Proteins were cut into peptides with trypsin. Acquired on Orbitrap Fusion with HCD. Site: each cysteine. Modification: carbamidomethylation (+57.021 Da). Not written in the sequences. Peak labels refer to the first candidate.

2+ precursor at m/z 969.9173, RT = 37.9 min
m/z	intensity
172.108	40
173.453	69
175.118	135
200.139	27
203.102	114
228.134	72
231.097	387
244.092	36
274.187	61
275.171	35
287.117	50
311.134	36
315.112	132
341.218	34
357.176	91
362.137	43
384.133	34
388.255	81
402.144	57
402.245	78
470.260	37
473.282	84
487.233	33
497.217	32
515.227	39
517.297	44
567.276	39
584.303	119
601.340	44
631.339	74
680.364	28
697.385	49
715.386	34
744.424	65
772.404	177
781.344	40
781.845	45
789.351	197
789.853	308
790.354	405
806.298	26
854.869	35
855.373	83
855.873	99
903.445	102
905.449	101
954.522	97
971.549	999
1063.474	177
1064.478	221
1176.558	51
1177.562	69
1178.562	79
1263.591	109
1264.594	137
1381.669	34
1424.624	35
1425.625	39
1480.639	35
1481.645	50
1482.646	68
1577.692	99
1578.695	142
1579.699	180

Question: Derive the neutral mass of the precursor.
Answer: 1937.820 Da, the result of (m/z minus 1.00728) times 2.

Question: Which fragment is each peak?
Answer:
- y1 +R, 175.118
- y2 +V, 274.187
- y3 +Q, 402.245
- y4 +A, 473.282
- y5 +Q, 601.340
- y6 +N, 715.386
- y7 +G, 772.404
- y8 +M, 903.445
- y9 +C, 1063.474
- y10 +L, 1176.558
- y11 +S, 1263.591
- y13 +GC, 1480.639
- y14 +P, 1577.692
- y14^2, 789.351
- y15^2 +M, 854.869
- b2 +TE, 231.097
- b3 +M, 362.137
- a2, 203.102
- PGC internal, 315.112
- PGCS internal, 402.144
- PGCSL internal, 515.227
- y14^2 M+1, 789.853
- y14^2 M+2, 790.354
- y9 M+1, 1064.478
- y10 M+1, 1177.562
- y10 M+2, 1178.562
- y11 M+1, 1264.594
- y13 M+1, 1481.645
- y13 M+2, 1482.646
- y14 M+1, 1578.695
- y14 M+2, 1579.699

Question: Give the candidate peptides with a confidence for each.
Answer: TEMPGCSLCMGNQAQVR, probability 99%

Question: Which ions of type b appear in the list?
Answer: b2 and b3.

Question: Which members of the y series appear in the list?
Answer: y1, y2, y3, y4, y5, y6, y7, y8, y9, y10, y11, y13, y14 and y15.

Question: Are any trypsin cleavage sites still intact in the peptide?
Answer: Missed sites: 0.

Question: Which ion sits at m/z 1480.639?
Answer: At m/z 1480.639: y13, corresponding to the last 13 residues (GCSLCMGNQAQVR), charge 1+.